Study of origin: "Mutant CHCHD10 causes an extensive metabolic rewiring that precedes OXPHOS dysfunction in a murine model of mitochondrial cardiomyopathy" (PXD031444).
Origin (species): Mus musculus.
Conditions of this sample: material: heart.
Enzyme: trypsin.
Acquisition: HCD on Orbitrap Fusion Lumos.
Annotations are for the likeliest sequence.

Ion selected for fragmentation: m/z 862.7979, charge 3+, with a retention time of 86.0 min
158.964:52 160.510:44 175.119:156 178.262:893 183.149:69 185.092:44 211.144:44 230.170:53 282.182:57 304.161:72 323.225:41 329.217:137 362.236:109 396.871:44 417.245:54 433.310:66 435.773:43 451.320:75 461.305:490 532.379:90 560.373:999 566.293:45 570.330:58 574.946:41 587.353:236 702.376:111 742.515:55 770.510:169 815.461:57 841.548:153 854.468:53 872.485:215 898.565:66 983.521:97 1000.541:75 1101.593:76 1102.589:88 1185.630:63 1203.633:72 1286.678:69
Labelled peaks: none made
Hits: unknown
Precursor neutral mass: 2585.372 Da